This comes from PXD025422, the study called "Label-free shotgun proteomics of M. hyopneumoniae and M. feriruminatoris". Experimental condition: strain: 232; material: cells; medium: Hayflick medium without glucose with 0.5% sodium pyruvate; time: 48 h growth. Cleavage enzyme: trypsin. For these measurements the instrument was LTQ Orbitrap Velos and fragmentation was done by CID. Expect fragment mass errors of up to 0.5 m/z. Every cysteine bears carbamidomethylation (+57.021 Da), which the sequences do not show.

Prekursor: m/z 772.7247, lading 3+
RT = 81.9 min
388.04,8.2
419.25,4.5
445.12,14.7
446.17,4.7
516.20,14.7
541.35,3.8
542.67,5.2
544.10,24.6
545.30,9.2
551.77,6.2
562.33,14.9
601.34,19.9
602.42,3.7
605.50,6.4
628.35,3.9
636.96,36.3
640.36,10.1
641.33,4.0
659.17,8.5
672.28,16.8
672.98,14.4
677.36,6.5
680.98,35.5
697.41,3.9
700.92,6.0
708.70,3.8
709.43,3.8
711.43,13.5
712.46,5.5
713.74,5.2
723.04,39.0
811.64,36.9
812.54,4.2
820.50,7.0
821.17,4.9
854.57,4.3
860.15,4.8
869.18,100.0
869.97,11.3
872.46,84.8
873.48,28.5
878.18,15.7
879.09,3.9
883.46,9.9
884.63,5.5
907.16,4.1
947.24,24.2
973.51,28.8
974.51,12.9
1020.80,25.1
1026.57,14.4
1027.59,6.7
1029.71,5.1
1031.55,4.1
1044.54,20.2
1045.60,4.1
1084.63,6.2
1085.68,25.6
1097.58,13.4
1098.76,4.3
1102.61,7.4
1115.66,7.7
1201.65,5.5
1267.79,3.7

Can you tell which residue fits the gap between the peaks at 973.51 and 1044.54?
The difference is 71.03, which corresponds to alanine (A), residue mass 71.04.

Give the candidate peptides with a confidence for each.
EEFGVDPSAVAVAATPVATEEVK
Confidence in the match: secure

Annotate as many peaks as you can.
869.18 = y18-H2O++, 872.46 = y8, 723.04 = b15++, 811.64 = y17-H2O++ or b17-H2O++, 636.96 = b13++, 973.51 = y9, 873.48 = y8 isotope, 1085.68 = b22++, 544.10 = b5-H2O, 947.24 = y20-H2O++, 1044.54 = y10, 601.34 = b12++, 672.28 = b14++, 878.18 = y18++, 562.33 = b5, 516.20 = b10++, 445.12 = b4-H2O, 1026.57 = y10-H2O, 1097.58 = y11-H2O, 974.51 = y9 isotope, 545.30 = b5-H2O isotope, 659.17 = b6-H2O or y6-NH3, 1115.66 = y11, 1102.61 = b11, 820.50 = y17++, 1027.59 = y10-H2O isotope, 677.36 = b6, 605.50 = y5, 551.77 = b11++, 1201.65 = b12, 1029.71 = y21++, 446.17 = b4-H2O isotope, 1098.76 = y11-H2O isotope, 907.16 = b19++, 1031.55 = b10, 1045.60 = y10 isotope

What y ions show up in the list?
y5, y8, y9, y10, y11, y17, y18 and y21.